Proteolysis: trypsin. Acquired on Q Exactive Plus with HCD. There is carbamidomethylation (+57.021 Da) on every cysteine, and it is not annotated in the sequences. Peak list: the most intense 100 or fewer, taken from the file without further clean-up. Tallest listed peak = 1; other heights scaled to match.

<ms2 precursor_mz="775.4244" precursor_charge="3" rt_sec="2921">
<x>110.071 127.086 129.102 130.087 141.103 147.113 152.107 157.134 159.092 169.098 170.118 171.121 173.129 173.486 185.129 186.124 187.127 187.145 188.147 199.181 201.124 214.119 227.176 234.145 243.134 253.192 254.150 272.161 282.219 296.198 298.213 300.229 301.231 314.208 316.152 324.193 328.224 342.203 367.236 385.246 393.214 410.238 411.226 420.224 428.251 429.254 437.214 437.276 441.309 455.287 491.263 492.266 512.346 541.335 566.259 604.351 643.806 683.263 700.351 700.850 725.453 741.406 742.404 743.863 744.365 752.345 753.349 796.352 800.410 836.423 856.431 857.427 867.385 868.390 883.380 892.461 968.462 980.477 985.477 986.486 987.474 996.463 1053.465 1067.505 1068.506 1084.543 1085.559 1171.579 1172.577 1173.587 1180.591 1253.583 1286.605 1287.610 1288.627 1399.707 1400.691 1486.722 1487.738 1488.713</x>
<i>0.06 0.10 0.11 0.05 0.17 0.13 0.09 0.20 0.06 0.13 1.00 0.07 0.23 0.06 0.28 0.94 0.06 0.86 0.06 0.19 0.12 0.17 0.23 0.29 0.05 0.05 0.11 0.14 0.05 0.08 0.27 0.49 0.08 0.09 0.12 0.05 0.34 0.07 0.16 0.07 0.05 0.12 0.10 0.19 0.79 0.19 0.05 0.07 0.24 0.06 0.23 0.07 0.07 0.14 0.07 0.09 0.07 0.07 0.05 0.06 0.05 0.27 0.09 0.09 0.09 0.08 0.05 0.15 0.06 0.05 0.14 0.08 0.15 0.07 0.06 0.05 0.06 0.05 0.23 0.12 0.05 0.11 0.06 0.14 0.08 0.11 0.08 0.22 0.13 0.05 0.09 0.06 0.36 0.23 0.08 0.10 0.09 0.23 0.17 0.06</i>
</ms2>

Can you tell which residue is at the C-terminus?
K (lysine).

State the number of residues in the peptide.
A total of 20 residues.

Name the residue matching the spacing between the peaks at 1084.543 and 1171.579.
The match is serine (S): gap 87.036, residue mass 87.032.

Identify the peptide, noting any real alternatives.
NVK(hib)LIALSIDSVEDHLAWSK, high, 90%

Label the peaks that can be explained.
110.07: imm H, 129.10: y1-H2O, 130.09: y1-NH3, 147.11: y1, 157.13: IA-CO internal, 159.09: imm W, 173.13: LS-CO internal, 185.13: IA internal, 186.12: a2, 187.13: a2 13C, 199.18: LI-CO internal, 201.12: LS internal, 214.12: b2, 227.18: LI internal, 234.15: y2, 254.15: ALS-H2O internal, 272.16: ALS internal, 298.21: LIA internal, 300.23: K(hib)L-CO internal, 301.23: K(hib)L-CO internal 13C, 314.21: VK(hib) internal, 316.15: SID internal, 328.22: K(hib)L internal, 385.25: IALS internal, 410.24: b3-H2O, 411.23: b3-NH3, 420.22: y3, 428.25: b3, 429.25: b3 13C, 437.21: DHLA internal, 441.31: K(hib)LI internal, 491.26: y4, 492.27: y4 13C, 512.35: K(hib)LIA internal, 541.34: b4, 604.35: y5, 643.81: y11++, 700.35: y12++, 700.85: y12++ 13C, 725.45: b6, 741.41: y6, 742.40: y6 13C, 743.86: y13++, 744.37: y13++ 13C, 800.41: y14++, 856.43: y7, 857.43: y7 13C, 892.46: y16++, 968.46: y8-NH3, 985.48: y8, 986.49: y8 13C, 1067.51: y9-NH3, 1068.51: y9-NH3 13C, 1084.54: y9, 1171.58: y10, 1172.58: y10 13C, 1173.59: y10 13C2, 1286.61: y11, 1287.61: y11 13C, 1399.71: y12, 1486.72: y13, 1487.74: y13 13C

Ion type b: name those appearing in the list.
b2, b3, b4 and b6.